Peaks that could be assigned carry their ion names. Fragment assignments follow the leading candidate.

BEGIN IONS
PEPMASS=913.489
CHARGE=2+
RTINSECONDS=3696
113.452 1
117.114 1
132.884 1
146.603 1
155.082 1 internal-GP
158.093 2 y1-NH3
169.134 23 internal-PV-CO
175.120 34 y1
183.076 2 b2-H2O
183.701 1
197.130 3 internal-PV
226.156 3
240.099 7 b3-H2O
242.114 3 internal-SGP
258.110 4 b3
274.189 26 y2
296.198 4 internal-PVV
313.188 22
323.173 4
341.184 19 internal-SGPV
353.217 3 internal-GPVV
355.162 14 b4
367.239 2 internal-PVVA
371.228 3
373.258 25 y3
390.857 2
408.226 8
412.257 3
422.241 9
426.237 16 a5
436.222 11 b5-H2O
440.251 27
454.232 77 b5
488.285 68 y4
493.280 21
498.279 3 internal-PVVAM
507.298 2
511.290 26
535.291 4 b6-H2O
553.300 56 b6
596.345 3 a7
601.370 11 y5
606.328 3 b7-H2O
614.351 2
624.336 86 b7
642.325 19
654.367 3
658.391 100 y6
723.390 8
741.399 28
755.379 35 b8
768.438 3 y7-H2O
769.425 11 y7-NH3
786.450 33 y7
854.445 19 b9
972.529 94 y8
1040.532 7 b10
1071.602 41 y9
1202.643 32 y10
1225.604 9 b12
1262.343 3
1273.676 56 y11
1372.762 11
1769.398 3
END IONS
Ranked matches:
#1 (+42.01)-ASGPVVAMVWQGLDVVR	99%
Modified residues: acetylation on the N-terminus | Theoretical neutral mass: 1824.9556 Da | Explained intensity: 82% | Stretches of unproven order: A1-G3

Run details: Organism(s): Homo sapiens. Ions fragmented via HCD.